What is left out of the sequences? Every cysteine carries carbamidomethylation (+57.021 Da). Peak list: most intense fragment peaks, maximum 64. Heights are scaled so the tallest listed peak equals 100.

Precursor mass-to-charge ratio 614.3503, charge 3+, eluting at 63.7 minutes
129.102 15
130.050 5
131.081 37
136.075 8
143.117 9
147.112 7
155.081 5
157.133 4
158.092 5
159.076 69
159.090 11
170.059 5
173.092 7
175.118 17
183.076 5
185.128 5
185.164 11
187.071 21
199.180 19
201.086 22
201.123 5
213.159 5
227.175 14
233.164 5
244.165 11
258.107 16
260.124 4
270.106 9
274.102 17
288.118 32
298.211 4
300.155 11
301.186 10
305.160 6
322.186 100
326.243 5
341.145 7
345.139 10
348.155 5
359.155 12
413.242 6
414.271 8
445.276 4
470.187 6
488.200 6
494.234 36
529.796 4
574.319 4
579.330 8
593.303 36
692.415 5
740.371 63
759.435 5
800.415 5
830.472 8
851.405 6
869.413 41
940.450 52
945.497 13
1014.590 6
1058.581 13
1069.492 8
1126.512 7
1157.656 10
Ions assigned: 147.112 -> y1 | 445.276 -> y4 | 574.319 -> y5 | 759.435 -> y7 | 830.472 -> y8 | 945.497 -> y9 | 1058.581 -> y10 | 529.796 -> y10++ | 1157.656 -> y11 | 579.330 -> y11++ | 692.415 -> y13++ | 159.076 -> b2 | 274.102 -> b3 | 345.139 -> b4 | 129.102 -> y1-H2O | 131.081 -> a2 | 258.107 -> int ADA | 298.211 -> int AIL | 300.155 -> int DAI | 326.243 -> int LIV | 413.242 -> int DAIL
Rank 1: SADAILIVLDAGKEGLQK - almost certain
Modified residues: none
Molecular formula: C81H141N21O27
Calculated monoisotopic mass: 1840.0306 Da
Explained intensity: 29%
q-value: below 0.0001
Organism: Phaeodactylum tricornutum
Residues the ladder does not order: S1-A2, G12-K13, G15-Q17

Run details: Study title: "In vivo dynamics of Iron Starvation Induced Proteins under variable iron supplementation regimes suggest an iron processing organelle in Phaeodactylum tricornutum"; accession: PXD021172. Sample source (organism): Phaeodactylum tricornutum. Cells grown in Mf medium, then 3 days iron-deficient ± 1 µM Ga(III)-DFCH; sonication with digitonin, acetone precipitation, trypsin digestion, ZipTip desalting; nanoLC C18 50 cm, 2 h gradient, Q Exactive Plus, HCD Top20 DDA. Recorded for this sample: material: cells. The digestion used trypsin. Instrument = Q Exactive Plus.